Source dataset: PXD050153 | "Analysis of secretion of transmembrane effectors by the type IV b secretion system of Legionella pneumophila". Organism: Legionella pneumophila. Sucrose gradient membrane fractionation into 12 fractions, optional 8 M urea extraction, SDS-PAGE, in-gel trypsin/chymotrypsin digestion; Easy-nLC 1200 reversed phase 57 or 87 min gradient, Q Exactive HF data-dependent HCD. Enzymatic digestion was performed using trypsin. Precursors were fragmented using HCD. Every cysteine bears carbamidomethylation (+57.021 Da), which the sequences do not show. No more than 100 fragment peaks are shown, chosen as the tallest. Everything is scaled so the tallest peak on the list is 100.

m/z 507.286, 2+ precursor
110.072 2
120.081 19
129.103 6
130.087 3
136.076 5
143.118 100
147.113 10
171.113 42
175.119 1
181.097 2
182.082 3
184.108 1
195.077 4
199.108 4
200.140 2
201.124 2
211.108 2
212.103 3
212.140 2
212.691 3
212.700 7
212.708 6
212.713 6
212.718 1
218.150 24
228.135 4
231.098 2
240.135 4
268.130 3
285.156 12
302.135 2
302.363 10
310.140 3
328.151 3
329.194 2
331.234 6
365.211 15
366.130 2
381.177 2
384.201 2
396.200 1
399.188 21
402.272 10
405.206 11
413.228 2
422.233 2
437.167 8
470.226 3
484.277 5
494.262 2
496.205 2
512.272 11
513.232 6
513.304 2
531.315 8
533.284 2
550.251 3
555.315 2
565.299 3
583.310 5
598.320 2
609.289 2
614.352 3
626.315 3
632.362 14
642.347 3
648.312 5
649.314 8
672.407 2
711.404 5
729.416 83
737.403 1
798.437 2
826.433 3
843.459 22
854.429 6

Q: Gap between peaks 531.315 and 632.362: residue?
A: Here the gap is 101.047, a match for threonine (T) with its residue mass of 101.048.

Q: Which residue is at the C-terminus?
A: Lysine, K.

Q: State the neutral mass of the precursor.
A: Take the m/z, subtract 1.00728, multiply what remains by 2, and you get 1012.557 Da.

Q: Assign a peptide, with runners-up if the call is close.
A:
- GLNPTQ(deam)AIAK, 0.99

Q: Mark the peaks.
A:
ion	m/z
y1-H2O	129.103
y1-NH3	130.087
a2	143.118
y1	147.113
b2	171.113
internal-PT-H2O	181.097
internal-NP-CO	184.108
internal-PT	199.108
y2-H2O	200.140
y2-NH3	201.124
internal-NP	212.103
y2	218.150
internal-LN	228.135
internal-TQ(deam)	231.098
b3-NH3	268.130
b3	285.156
internal-TQ(deam)A	302.135
internal-PTQ(deam)-H2O	310.140
internal-PTQ(deam)	328.151
y3	331.234
y7²⁺	365.211
internal-PTQ(deam)A	399.188
y4	402.272
y8-H2O²⁺	413.228
y8²⁺	422.233
internal-PTQ(deam)AI	512.272
y5	531.315
internal-PTQ(deam)AIA	583.310
y6-H2O	614.352
y6	632.362
y7-H2O	711.404
y7	729.416
y8-NH3	826.433
y8	843.459

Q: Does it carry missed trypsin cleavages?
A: The peptide contains none.